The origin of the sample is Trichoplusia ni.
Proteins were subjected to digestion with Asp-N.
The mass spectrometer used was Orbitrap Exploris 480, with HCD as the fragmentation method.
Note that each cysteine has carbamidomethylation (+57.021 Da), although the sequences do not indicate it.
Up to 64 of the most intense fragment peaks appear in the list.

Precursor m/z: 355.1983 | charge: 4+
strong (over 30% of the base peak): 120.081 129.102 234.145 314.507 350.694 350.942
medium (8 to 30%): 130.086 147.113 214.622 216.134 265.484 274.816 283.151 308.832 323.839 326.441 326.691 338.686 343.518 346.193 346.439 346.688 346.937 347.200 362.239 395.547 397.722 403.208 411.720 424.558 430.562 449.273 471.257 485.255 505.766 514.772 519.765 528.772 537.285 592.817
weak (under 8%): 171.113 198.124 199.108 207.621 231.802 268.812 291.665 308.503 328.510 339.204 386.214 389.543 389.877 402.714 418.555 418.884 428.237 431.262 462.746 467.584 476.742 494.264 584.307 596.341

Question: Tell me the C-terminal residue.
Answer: The residue is lysine (K).

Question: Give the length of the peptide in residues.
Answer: Its length is 11 residues.

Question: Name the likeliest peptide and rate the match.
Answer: DRRHKEFSKSK
Assignment confidence: 99%

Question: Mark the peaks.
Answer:
120.081 → Imm-F
129.102 → y1-H2O
130.086 → y1-NH3
147.113 → y1
214.622 → b3 2+
216.134 → y2-H2O
231.802 → b5 3+
234.145 → y2
274.816 → b6 3+
283.151 → b4 2+
323.839 → b7 3+
326.441 → y10 4+
326.691 → y10 4+ isotope
338.686 → b5-NH3 2+
347.200 → b5 2+
350.694 → prec-H2O 4+
350.942 → prec-NH3 4+
362.239 → y3
395.547 → b9 3+
402.714 → b6-H2O 2+
403.208 → b6-NH3 2+
411.720 → b6 2+
424.558 → b10 3+
428.237 → b3
431.262 → y4-H2O
449.273 → y4
476.742 → b7-NH3 2+
485.255 → b7 2+
519.765 → b8-H2O 2+
528.772 → b8 2+
584.307 → b9-NH3 2+
592.817 → b9 2+
596.341 → y5